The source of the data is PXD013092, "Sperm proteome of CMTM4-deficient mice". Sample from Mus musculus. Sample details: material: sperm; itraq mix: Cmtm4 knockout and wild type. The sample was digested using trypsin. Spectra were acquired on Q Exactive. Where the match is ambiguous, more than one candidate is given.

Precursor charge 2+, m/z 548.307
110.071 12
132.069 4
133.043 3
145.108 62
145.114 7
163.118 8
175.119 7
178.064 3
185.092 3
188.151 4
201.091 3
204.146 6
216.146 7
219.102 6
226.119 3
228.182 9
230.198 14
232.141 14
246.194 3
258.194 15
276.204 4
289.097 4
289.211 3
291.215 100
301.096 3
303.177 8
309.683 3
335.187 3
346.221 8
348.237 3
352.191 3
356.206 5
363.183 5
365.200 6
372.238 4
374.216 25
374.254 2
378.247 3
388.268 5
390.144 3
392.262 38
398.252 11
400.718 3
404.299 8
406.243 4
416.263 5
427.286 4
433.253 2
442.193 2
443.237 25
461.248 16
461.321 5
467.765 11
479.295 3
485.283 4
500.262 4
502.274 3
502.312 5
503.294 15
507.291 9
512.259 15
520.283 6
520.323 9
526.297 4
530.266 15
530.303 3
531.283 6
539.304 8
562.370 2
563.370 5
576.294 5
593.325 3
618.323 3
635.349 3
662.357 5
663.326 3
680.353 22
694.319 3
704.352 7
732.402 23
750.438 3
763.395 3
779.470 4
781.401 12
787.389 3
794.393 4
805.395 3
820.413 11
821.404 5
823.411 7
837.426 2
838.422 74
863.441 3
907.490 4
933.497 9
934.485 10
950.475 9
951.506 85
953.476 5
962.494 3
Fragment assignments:
- 291.215: y(1)
- 392.262: y(2)
- 520.323: y(3)
- 680.353: y(4)
- 781.401: y(5)
- 838.422: y(6)
- 258.194: b(1)
- 416.263: b(3)
- 576.294: b(4)
- 704.352: b(5)
- 805.395: b(6)
- 374.254: y(2)-H2O
- 502.312: y(3)-H2O
- 503.294: y(3)-NH3
- 663.326: y(4)-NH3
- 763.395: y(5)-H2O
- 820.413: y(6)-H2O
- 398.252: b(3)-H2O
- 787.389: b(6)-H2O
- 230.198: a(1)
- 388.268: a(3)
- 539.304: p-H2O²⁺
- 390.144: TC(cam)Q internal
- 133.043: imm. C(cam)
- 145.108: whole tag
Match: (itraq4)-IGTC(cam)QTK(itraq4), 99%
Share of listed intensity explained: 45% | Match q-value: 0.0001 | Order not fixed by the main ion series: none